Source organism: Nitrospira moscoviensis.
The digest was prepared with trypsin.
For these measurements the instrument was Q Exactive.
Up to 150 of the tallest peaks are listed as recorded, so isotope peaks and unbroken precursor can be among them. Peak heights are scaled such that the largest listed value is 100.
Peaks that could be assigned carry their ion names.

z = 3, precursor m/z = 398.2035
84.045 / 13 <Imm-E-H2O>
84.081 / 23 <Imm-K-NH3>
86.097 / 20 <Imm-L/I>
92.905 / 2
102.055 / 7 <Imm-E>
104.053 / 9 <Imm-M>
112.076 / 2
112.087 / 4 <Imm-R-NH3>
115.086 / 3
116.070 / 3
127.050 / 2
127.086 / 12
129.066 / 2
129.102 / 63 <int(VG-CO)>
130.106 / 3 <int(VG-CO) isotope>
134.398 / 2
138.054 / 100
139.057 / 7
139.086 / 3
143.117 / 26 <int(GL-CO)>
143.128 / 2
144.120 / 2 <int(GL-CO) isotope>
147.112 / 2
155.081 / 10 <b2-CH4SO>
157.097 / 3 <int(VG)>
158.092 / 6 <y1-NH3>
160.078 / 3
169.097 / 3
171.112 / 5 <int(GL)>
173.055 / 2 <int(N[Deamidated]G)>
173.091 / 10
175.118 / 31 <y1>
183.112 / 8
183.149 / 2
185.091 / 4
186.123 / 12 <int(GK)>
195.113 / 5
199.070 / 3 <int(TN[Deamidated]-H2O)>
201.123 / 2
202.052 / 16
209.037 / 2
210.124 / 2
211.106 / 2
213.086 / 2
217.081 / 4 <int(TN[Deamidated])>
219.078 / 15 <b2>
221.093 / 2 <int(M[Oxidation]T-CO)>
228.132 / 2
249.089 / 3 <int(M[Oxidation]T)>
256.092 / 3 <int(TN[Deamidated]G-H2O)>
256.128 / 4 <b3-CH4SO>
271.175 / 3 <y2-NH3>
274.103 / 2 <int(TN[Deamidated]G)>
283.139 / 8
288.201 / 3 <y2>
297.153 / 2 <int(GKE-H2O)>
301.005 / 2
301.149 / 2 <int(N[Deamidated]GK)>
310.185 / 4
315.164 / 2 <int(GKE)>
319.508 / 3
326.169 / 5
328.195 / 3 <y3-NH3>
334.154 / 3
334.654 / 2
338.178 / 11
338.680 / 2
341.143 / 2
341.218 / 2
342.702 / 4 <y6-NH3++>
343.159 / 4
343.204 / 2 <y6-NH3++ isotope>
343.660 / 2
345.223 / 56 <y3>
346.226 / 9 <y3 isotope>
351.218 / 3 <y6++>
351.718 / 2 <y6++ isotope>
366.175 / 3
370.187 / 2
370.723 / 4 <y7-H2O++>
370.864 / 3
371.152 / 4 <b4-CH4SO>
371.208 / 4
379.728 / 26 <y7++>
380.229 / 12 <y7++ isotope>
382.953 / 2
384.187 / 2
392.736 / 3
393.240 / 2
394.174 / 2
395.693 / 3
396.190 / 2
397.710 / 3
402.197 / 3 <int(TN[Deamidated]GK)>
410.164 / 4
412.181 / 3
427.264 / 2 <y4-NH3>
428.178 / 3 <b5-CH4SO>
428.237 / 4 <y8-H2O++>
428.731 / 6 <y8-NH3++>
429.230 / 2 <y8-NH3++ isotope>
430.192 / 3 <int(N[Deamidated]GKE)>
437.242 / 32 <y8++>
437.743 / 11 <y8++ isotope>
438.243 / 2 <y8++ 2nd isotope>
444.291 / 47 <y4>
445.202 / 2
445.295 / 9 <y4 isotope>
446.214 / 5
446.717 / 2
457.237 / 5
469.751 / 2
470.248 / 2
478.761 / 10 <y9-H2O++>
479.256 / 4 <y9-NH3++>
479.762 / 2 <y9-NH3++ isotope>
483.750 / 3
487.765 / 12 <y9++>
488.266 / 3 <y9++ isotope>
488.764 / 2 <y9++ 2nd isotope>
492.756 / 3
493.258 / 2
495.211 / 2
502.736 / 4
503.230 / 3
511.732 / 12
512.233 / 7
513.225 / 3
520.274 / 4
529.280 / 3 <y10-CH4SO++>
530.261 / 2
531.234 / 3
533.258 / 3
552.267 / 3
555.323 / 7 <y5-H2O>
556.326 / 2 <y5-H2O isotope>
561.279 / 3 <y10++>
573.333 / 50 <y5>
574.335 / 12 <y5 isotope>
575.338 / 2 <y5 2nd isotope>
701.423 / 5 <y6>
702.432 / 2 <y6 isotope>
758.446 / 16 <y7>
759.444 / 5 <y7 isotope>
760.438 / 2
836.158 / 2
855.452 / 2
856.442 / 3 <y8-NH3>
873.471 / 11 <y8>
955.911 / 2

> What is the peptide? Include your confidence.
AM[Oxidation]TN[Deamidated]GKEVGLR
Probability correct: 99%

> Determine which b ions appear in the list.
b2.

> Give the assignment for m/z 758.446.
That's y7 at m/z 758.446, in other words the last 7 residues (GKEVGLR), charge 1+.